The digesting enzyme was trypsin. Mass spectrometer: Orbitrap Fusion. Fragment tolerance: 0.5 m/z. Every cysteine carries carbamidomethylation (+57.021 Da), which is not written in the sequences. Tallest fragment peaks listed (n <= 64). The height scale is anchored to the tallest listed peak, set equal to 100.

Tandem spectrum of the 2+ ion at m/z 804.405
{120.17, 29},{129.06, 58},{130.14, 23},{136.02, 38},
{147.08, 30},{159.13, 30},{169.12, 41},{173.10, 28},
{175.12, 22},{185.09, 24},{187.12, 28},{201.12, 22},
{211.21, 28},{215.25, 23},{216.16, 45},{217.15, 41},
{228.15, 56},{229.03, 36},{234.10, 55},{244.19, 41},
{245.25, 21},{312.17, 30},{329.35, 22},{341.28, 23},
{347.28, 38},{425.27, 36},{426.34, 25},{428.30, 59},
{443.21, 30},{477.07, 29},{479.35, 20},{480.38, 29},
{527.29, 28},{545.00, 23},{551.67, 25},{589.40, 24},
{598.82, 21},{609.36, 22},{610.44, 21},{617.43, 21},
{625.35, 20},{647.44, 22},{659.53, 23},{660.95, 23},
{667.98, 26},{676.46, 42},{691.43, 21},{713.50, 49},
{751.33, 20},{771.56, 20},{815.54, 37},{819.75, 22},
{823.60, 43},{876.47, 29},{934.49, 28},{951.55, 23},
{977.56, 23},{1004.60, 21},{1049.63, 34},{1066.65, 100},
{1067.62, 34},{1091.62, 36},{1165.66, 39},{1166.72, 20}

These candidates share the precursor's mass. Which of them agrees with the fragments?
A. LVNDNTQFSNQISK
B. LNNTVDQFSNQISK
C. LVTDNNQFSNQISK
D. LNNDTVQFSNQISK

The answer is LNNTVDQFSNQISK, option B. b and y ions that find a matching peak: 8 for A, 11 for B, 8 for C and 8 for D.

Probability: 99%
Peak annotations:
imm. F	120.17
y_1-H2O	129.06
y_1	147.08
b_2-NH3	211.21
b_2	228.15
y_2	234.10
y_3-H2O	329.35
y_3	347.28
b_4-H2O	425.27
b_4	443.21
y_5	589.40
y_6	676.46
y_7	823.60
y_8-NH3	934.49
y_8	951.55
y_9	1066.65
y_9 isotope	1067.62
y_10	1165.66
y_10 isotope	1166.72